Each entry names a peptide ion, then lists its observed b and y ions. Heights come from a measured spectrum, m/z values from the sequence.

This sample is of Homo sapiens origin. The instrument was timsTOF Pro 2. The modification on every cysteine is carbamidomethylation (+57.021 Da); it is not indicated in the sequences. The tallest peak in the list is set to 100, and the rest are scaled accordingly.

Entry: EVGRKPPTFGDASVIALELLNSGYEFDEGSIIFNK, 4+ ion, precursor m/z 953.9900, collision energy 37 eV
<peaks>
(408.224 100) "y3"
(506.782 19) "b9^2+"
(521.308 62) "y4"
(570.336 11) "b5"
(585.295 10) "y10^2+"
(628.325 12) "b12^2+"
(634.392 12) "y5"
(721.375 11) "b14^2+"
(731.348 11) "y12^2+"
(777.917 12) "b15^2+"
(778.446 24) "y7"
(803.375 47) "y14^2+"
(813.436 10) "b16^2+"
(869.978 5) "b17^2+"
(907.488 19) "y8"
(934.499 27) "b18^2+"
(973.481 12) "y17^2+"
(991.041 32) "b19^2+"
(1022.515 34) "y9"
(1047.583 10) "b20^2+"
(1104.605 28) "b21^2+"
(1148.121 10) "b22^2+"
(1169.584 12) "y10"
(1176.632 22) "b23^2+"
(1184.606 41) "b11"
(1298.626 6) "y11"
(1322.684 24) "b25^2+"
(1396.219 10) "b26^2+"
(1453.732 32) "b27^2+"
(1461.690 12) "y12"
(1518.711 5) "y13"
(1554.828 6) "b15"
(1590.280 5) "b30^2+"
(1605.743 5) "y14"
(1646.822 10) "b31^2+"
</peaks>

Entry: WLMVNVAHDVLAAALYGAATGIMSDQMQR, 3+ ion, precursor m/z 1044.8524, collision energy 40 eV
<peaks>
(476.247 46) "b8^2+"
(639.837 100) "b11^2+"
(677.304 33) "y5"
(710.874 71) "b13^2+"
(764.336 72) "y6"
(802.935 36) "b15^2+"
(895.376 51) "y7"
(912.977 51) "b17^2+"
(984.014 51) "b19^2+"
(1008.460 18) "y8"
(1034.022 16) "y20^2+"
(1034.538 64) "b20^2+"
(1065.482 18) "y9"
(1166.529 89) "y10"
(1185.111 34) "b23^2+"
(1237.566 18) "y11"
(1420.741 69) "b13"
</peaks>

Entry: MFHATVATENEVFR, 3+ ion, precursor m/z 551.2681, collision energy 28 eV
<peaks>
(322.187 58) "y2"
(379.686 100) "b7^2+"
(416.175 95) "b3"
(421.256 65) "y3"
(487.212 26) "b4"
(550.298 57) "y4"
(588.260 51) "b5"
(664.341 73) "y5"
(687.328 13) "b6"
(687.344 46) "y12^2+"
(758.365 61) "b7"
(793.384 14) "y6"
(859.413 25) "b8"
(894.432 29) "y7"
</peaks>

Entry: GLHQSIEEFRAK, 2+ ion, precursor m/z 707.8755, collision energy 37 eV
<peaks>
(308.172 64) "b3"
(374.251 43) "y3"
(436.230 38) "b4"
(521.319 17) "y4"
(523.262 48) "b5"
(636.346 41) "b6"
(650.362 36) "y5"
(765.389 21) "b7"
(779.405 43) "y6"
(892.489 8) "y7"
(894.432 27) "b8"
(979.521 49) "y8"
(1107.579 100) "y9"
(1244.638 19) "y10"
</peaks>

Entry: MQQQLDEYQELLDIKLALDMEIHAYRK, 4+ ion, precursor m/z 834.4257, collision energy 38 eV
<peaks>
(337.690 62) "y5^2+"
(388.165 20) "b3"
(516.224 18) "b4"
(524.274 15) "y8^2+"
(537.314 43) "y4"
(629.308 40) "b5"
(674.373 17) "y5"
(850.979 34) "y14^2+"
(873.377 22) "b7"
(908.493 98) "y15^2+"
(995.004 100) "b16^2+"
(1150.128 35) "y19^2+"
(1296.181 82) "y21^2+"
(1353.694 57) "y22^2+"
(1459.773 34) "y12"
</peaks>

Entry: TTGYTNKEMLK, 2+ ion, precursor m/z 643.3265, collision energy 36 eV
<peaks>
(520.280 100) "y4"
(638.278 27) "b6"
(648.375 44) "y5"
(762.418 26) "y6"
(863.466 46) "y7"
(1026.456 11) "b9"
(1026.529 30) "y8"
(1083.550 13) "y9"
</peaks>

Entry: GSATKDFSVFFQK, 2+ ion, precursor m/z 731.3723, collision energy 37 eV
<peaks>
(275.171 100) "y2"
(422.240 83) "y3"
(560.267 90) "b6"
(569.308 68) "y4"
(668.377 14) "y5"
(707.336 90) "b7"
(755.409 54) "y6"
(794.368 58) "b8"
(893.436 17) "b9"
(902.477 33) "y7"
(1017.504 78) "y8"
(1040.505 19) "b10"
(1145.599 71) "y9"
(1187.573 48) "b11"
(1246.647 67) "y10"
(1315.632 67) "b12"
(1317.684 57) "y11"
</peaks>

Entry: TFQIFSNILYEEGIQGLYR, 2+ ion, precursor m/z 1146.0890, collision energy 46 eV
<peaks>
(377.182 48) "b3"
(490.266 18) "b4"
(636.346 56) "y5"
(637.334 18) "b5"
(806.452 18) "y7"
(935.495 34) "y8"
(951.493 75) "b8"
(1064.537 54) "y9"
(1227.641 67) "b10"
(1340.684 100) "y11"
(1453.769 67) "y12"
</peaks>

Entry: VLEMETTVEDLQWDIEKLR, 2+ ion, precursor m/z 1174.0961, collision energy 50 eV
<peaks>
(416.298 100) "y3"
(602.285 44) "b5"
(658.425 51) "y5"
(959.531 22) "y7"
(1032.492 22) "b9"
(1087.589 84) "y8"
</peaks>

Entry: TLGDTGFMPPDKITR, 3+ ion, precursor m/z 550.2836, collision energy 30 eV
<peaks>
(389.251 19) "y3"
(413.743 100) "y7^2+"
(517.346 35) "y4"
(545.257 21) "b6"
(581.308 60) "y10^2+"
(631.832 76) "y11^2+"
(632.373 74) "y5"
(717.856 20) "y13^2+"
(729.425 21) "y6"
(826.478 67) "y7"
(957.519 31) "y8"
(1161.609 21) "y10"
</peaks>

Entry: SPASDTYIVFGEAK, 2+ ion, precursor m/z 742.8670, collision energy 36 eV
<peaks>
(256.129 36) "b3"
(404.214 84) "y4"
(458.188 27) "b5"
(551.282 29) "y5"
(559.236 46) "b6"
(650.351 66) "y6"
(722.299 51) "b7"
(763.435 28) "y7"
(926.498 38) "y8"
(934.452 12) "b9"
(1027.546 100) "y9"
(1142.573 56) "y10"
(1229.605 46) "y11"
(1300.642 52) "y12"
</peaks>

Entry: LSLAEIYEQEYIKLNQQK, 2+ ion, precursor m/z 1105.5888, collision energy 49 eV
<peaks>
(403.230 76) "y3"
(514.287 100) "b5"
(630.357 11) "y5"
(758.452 59) "y6"
(1176.578 12) "b10"
(1420.743 46) "y11"
(1583.806 76) "y12"
</peaks>